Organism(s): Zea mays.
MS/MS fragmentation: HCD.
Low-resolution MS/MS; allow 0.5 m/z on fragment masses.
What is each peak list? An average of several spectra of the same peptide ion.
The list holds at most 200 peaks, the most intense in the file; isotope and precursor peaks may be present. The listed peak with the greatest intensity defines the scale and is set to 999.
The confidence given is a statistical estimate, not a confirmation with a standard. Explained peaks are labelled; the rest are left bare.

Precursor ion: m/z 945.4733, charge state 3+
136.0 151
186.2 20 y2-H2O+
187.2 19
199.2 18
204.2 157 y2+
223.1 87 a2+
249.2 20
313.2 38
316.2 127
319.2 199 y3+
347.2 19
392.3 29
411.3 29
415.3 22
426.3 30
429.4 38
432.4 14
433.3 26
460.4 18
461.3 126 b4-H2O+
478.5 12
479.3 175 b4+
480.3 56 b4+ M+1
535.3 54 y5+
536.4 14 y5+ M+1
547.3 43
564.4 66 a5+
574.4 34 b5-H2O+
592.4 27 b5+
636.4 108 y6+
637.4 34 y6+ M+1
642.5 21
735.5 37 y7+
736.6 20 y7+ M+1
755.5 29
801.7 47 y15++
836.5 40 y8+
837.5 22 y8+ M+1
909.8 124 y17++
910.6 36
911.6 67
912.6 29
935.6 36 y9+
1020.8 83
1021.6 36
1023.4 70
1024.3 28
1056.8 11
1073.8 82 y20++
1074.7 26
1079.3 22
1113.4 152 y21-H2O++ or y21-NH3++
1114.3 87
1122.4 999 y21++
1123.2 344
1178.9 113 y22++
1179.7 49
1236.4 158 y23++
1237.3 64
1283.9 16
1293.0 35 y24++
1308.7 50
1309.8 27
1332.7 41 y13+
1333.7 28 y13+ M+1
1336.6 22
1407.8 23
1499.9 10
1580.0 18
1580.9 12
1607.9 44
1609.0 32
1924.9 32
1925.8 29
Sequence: YSIDLPTNLSEIRPGQDVTVTTDN[Deamidated]GK
Est. probability: 99%
Close rivals: n/a
Monoisotopic mass: 2833.3981 Da
Intensity explained: 61%